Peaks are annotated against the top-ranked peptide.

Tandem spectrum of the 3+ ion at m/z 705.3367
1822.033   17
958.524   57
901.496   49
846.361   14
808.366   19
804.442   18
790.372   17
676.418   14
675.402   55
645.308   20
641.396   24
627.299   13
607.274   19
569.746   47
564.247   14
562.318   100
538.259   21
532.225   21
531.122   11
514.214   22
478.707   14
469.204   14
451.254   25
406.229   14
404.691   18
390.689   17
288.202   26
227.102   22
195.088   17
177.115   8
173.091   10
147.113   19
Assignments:
147.113  y1
406.229  y4
562.318  y6
675.402  y7
804.442  y8
901.496  y9
451.254  y9^2
958.524  y10
532.225  b5
645.308  b6
808.366  b7
404.691  b7^2
514.214  b5-18
627.299  b6-18
469.204  b8-18^2
569.746  b10-18^2
173.091  a2
195.088  int(HG)
227.102  int(PE)
Possible sequences: {"EAHGHLYM[+15.9949]NSGPEIGVASTK": 0.99}
Modifications: oxidation on M8
Formula: C90H140N26O31S
Calculated monoisotopic mass: 2112.9899 Da
Precursor mass error: -0.7 ppm
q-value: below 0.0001
Source protein: Glutamine--fructose-6-phosphate aminotransferase [isomerizing] (glmS, A0A1Z3N4T2)
Position in protein: 403-422
Taxon: Bdellovibrio bacteriovorus
Measured neutral mass: 2112.988 Da
Residues the ladder does not order: E1-H5, M8-S10, G15-V16, A17-T19

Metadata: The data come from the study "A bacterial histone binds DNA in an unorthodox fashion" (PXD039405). Cleavage enzyme: trypsin. The fragmentation method was HCD.